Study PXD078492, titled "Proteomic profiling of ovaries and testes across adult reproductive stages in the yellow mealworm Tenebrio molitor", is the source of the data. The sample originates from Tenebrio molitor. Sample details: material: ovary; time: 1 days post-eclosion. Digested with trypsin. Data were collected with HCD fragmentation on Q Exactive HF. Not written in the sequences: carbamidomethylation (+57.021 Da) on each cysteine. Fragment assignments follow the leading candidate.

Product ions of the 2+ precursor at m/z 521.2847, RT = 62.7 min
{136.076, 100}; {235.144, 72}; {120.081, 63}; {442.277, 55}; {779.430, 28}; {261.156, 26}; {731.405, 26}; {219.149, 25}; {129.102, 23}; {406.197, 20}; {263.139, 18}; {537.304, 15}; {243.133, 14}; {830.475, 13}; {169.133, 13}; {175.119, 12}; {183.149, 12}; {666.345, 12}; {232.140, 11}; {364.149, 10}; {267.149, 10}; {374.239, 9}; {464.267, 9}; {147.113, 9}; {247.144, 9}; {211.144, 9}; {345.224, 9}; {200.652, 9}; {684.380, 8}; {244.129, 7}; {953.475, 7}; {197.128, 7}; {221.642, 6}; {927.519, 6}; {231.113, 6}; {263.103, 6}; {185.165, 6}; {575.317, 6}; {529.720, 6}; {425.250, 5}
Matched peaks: [(147.113, "y1+ +K"), (261.156, "y2+ +N"), (374.239, "y3+ +I"), (537.304, "y4+ +Y"), (666.345, "y5+ +E"), (779.430, "y6+ +I"), (263.139, "b2+ +YV"), (129.102, "y1-H2O+"), (244.129, "y2-NH3+"), (235.144, "a2+"), (243.133, "IE internal"), (406.197, "IEY internal"), (136.076, "imm Y")]
Proposed peptide: YVIEYINK
Confidence: very high
Alternative assignments: none
Mods: none; Molecular formula: C50H76N10O14; Bond coverage: 6 of 7; Precursor neutral mass: 1040.555 Da